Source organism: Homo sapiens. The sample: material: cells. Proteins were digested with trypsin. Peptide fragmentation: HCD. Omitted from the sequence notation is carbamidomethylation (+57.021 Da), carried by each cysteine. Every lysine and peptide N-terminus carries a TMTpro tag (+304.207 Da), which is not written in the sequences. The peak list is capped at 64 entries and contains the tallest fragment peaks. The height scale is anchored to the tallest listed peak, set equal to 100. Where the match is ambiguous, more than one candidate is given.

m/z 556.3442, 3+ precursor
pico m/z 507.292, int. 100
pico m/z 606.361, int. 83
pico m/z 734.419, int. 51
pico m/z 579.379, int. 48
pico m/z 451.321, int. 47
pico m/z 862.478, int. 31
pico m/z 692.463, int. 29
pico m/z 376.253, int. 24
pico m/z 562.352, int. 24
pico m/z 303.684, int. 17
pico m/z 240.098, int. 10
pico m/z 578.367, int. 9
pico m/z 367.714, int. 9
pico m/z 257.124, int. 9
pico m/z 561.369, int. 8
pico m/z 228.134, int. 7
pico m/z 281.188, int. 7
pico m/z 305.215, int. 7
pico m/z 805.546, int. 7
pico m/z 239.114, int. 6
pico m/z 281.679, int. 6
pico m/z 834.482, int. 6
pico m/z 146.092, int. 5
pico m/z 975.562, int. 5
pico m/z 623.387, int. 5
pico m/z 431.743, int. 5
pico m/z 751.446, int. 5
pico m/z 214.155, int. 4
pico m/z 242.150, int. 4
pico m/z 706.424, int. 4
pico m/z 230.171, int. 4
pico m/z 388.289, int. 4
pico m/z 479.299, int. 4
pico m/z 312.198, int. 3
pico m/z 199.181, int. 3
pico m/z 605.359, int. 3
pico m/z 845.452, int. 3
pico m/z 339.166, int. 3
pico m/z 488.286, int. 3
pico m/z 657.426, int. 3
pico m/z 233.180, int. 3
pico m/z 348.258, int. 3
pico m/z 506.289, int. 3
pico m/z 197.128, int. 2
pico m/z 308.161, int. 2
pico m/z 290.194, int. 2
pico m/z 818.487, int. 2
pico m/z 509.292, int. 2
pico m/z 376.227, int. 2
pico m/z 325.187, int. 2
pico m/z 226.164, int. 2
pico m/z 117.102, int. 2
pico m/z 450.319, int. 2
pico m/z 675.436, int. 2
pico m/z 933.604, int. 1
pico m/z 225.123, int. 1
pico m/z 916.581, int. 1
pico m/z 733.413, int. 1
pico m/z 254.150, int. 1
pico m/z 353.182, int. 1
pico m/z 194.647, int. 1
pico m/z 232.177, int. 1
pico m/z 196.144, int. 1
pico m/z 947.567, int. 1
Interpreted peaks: 214.16 internal QL-CO, 226.16 y1++, 228.13 internal VQ, 242.15 internal QL, 257.12 internal QQ, 281.68 y2-NH3++, 290.19 y2++, 305.22 cleaved tag, 348.26 a1, 376.25 b1, 451.32 y1, 479.30 a2, 507.29 b2, 561.37 y2-H2O, 562.35 y2-NH3, 578.37 a3, 579.38 y2, 606.36 b3, 675.44 y3-NH3, 692.46 y3, 706.42 a4, 734.42 b4, 805.55 y4, 834.48 a5, 845.45 b5-NH3, 862.48 b5, 916.58 y5-NH3, 933.60 y5, 947.57 a6, 975.56 b6
Putative peptide: AMVQQLLQK
ID confidence: 99%
Other possibilities: nothing close
PTMs: only the fixed ones
Calculated mass: 1666.0097 Da
Error: +0.6 ppm
Bonds covered: 8 of 8
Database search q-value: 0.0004
Protein: Probable ATP-dependent RNA helicase DDX10 (DDX10, Q13206)
Position in protein: 425-433
Species: Homo sapiens
Observed mass: 1666.011 Da
Order not fixed by the main ion series: none